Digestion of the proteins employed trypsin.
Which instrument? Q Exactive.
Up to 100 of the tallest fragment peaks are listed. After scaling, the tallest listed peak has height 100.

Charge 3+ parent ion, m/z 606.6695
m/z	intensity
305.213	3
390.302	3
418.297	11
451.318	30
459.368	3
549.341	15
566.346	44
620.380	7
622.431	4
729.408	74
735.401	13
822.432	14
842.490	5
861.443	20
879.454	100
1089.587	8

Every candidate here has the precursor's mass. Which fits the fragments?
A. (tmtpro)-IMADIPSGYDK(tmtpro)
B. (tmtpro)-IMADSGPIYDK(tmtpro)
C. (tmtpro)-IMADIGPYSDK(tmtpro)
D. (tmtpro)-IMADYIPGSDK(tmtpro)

Candidate B. Matching the b and y ions to the spectrum gives 8 for A, 11 for B, 6 for C and 6 for D.

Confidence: 99%
Ions assigned: intact tag at 305.21, a1 at 390.30, b1 at 418.30, y1 at 451.32, b2 at 549.34, y2 at 566.35, b3 at 620.38, y3 at 729.41, b4 at 735.40, b5 at 822.43, y4 at 842.49, b6-H2O at 861.44, b6 at 879.45, b8 at 1089.59